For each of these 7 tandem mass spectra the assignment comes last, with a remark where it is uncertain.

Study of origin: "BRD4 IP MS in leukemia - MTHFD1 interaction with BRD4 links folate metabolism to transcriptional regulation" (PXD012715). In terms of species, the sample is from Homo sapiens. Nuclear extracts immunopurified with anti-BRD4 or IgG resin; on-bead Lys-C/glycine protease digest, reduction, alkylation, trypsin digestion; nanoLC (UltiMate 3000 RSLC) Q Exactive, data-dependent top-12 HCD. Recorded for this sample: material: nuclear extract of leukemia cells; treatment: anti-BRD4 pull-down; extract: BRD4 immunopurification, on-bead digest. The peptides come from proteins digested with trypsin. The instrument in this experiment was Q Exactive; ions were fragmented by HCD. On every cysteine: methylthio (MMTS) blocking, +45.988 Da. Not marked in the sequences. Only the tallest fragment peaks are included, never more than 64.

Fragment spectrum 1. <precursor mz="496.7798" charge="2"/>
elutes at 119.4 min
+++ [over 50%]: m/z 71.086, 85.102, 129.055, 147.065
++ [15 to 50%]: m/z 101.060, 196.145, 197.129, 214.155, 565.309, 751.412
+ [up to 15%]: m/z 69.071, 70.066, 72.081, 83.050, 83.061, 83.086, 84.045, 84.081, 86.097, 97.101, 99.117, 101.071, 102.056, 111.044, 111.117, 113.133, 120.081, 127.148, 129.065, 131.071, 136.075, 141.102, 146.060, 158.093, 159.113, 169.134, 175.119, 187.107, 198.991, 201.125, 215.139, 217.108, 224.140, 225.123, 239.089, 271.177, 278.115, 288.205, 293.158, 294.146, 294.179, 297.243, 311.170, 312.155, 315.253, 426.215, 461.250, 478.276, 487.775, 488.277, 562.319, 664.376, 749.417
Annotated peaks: 175.119 -> y1; 288.205 -> y2; 478.276 -> y3; 565.309 -> y4; 664.376 -> y5; 751.412 -> y6; 158.093 -> y1-NH3; 271.177 -> y2-NH3; 461.250 -> y3-NH3; 224.140 -> b2-H2O; 225.123 -> b2-NH3; 311.170 -> b3-H2O; 312.155 -> b3-NH3; 101.071 -> a1; 214.155 -> a2; 487.775 -> precursor-H2O 2+; 72.081 -> imm(V); 84.045 -> imm(Q-NH3); 86.097 -> imm(L/I); 488.277 -> precursor-H2O 2+ isotope
Sequence: QISVSW(+3.99)LR
Conf.: 0.90
Calculated monoisotopic mass: 991.5451 Da
Precursor error: -0.0 ppm
Measured neutral mass: 991.545 Da

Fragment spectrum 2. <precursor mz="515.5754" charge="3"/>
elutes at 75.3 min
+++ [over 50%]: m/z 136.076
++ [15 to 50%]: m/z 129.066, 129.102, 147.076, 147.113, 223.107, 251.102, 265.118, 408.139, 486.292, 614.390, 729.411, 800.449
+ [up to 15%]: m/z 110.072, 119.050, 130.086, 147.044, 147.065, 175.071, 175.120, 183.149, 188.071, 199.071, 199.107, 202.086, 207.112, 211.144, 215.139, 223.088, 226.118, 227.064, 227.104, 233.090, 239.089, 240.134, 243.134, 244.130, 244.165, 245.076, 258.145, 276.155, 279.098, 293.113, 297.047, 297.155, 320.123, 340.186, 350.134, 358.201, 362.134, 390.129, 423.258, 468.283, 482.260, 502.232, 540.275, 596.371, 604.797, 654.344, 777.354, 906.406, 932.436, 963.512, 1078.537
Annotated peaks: 147.113 -> y1; 276.155 -> y2; 486.292 -> y4; 614.390 -> y5; 729.411 -> y6; 800.449 -> y7; 963.512 -> y8; 482.260 -> y8 2+; 1078.537 -> y9; 175.071 -> b2; 129.102 -> y1-H2O; 130.086 -> y1-NH3; 258.145 -> y2-H2O; 468.283 -> y4-H2O; 596.371 -> y5-H2O; 320.123 -> b3-H2O; 147.076 -> a2; 183.149 -> internal-PL-CO; 211.144 -> internal-PL; 215.139 -> internal-LE-CO; 223.107 -> internal-SY-CO; 227.064 -> internal-ED-H2O; 233.090 -> internal-SY-H2O; 243.134 -> internal-LE; 244.130 -> internal-DK; 245.076 -> internal-ED; 251.102 -> internal-SY; 265.118 -> internal-YE-CO; 279.098 -> internal-DY; 293.113 -> internal-YE; 340.186 -> internal-PLE; 350.134 -> internal-DYA; 390.129 -> internal-YED-H2O; 408.139 -> internal-YED; 136.076 -> imm(Y)
Sequence: SSYEDYADKPLEK
Conf.: 0.99
Calculated monoisotopic mass: 1543.7042 Da
Precursor error: +0.1 ppm
Organism: Homo sapiens
Measured neutral mass: 1543.704 Da

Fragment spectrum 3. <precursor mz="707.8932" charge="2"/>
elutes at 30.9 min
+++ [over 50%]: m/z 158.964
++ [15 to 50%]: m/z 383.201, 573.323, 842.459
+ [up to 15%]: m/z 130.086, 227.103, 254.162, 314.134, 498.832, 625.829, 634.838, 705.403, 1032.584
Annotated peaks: 573.323 -> y5; 1032.584 -> y9; 254.162 -> b2; 383.201 -> b3; 705.403 -> b6; 842.459 -> b7; 634.838 -> b11 2+; 130.086 -> y1-NH3; 625.829 -> b11-H2O 2+; 227.103 -> internal-PE; 314.134 -> internal-PES
Sequence: RPEPPKHPESIK
Conf.: 0.90
Calculated monoisotopic mass: 1413.7728 Da
Precursor error: -0.7 ppm
Organism: Homo sapiens
Measured neutral mass: 1413.772 Da

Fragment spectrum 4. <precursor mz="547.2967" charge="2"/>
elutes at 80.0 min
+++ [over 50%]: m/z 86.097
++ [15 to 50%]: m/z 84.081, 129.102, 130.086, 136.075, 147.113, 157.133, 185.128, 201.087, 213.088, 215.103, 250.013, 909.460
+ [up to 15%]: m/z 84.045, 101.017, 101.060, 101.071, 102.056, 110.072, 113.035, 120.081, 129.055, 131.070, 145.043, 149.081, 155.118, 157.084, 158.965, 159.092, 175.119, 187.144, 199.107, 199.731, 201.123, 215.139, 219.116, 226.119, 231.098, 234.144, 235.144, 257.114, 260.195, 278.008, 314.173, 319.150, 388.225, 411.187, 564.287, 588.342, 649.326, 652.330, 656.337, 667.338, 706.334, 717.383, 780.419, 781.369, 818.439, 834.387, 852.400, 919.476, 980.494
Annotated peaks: 147.113 -> y1; 260.195 -> y2; 667.338 -> y5; 780.419 -> y6; 909.460 -> y7; 980.494 -> y8; 185.128 -> b2; 314.173 -> b3; 706.334 -> b6; 834.387 -> b7; 129.102 -> y1-H2O; 130.086 -> y1-NH3; 649.326 -> y5-H2O; 157.133 -> a2; 201.087 -> internal-AE; 84.045 -> imm(E-H2O); 84.081 -> imm(K-NH3); 86.097 -> imm(L/I); 101.071 -> imm(Q); 102.056 -> imm(E)
Sequence: LAELQEQLK + a sodium ion in place of a proton (+21.982 Da) (site open)
Conf.: 0.90
Measured neutral mass: 1092.579 Da

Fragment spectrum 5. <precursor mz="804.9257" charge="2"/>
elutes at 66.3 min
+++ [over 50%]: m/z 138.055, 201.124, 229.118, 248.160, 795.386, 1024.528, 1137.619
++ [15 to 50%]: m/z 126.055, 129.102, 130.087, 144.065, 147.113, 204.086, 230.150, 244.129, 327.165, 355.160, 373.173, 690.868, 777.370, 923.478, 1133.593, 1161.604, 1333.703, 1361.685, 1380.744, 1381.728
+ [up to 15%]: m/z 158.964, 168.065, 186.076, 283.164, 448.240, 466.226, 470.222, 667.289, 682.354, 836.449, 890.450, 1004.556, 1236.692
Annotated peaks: 147.113 -> y1; 248.160 -> y2; 448.240 -> y4; 795.386 -> y7; 923.478 -> y8; 1024.528 -> y9; 1137.619 -> y10; 1236.692 -> y11; 1380.744 -> y13; 690.868 -> y13 2+; 229.118 -> b2; 373.173 -> b4; 1161.604 -> b11; 1361.685 -> b13; 129.102 -> y1-H2O; 130.087 -> y1-NH3; 230.150 -> y2-H2O; 777.370 -> y7-H2O; 682.354 -> y13-NH3 2+; 355.160 -> b4-H2O; 201.124 -> a2; 1333.703 -> a13; 244.129 -> internal-SGV
Sequence: VESGVLTKPVEAETK + a sodium ion in place of a proton (+21.982 Da) (site open)
Conf.: 0.90
Measured neutral mass: 1607.837 Da

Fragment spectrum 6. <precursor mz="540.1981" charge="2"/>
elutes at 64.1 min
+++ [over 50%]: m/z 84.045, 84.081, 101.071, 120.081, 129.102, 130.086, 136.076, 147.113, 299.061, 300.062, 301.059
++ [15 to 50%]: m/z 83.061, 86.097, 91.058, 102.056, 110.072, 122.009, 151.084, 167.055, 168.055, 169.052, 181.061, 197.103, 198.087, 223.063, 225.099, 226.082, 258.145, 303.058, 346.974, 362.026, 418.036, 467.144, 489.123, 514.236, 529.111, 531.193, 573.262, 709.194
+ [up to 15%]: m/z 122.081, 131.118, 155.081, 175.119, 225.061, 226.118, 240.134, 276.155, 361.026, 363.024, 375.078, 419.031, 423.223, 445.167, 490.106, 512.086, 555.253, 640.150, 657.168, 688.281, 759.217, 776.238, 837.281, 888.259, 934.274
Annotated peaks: 147.113 -> y1; 276.155 -> y2; 423.223 -> y3; 688.281 -> y5; 837.281 -> y6; 529.111 -> b4; 657.168 -> b5; 129.102 -> y1-H2O; 130.086 -> y1-NH3; 258.145 -> y2-H2O; 225.099 -> b2-H2O; 226.082 -> b2-NH3; 375.078 -> b3-NH3; 512.086 -> b4-NH3; 640.150 -> b5-NH3; 101.071 -> a1; 531.193 -> precursor-H2O 2+; 84.045 -> imm(E-H2O); 84.081 -> imm(K-NH3); 102.056 -> imm(E); 120.081 -> imm(F)
Sequence: QNCDQFEK plus a sodium ion in place of a proton (+21.982 Da), site not determined
Conf.: 0.90
Organism: Bos taurus
Measured neutral mass: 1078.382 Da

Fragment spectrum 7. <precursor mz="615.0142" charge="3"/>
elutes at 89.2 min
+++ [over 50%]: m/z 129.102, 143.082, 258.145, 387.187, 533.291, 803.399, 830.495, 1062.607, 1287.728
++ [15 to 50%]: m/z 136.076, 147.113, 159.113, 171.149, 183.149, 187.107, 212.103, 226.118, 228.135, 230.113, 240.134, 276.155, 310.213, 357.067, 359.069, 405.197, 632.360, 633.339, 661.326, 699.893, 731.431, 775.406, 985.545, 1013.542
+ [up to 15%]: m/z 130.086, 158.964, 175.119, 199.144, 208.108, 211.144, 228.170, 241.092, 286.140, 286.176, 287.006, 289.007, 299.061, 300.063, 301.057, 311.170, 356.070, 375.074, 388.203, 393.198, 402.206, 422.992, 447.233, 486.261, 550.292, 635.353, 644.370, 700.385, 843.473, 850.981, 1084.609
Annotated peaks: none
Sequence: unidentified
Measured neutral mass: 1842.021 Da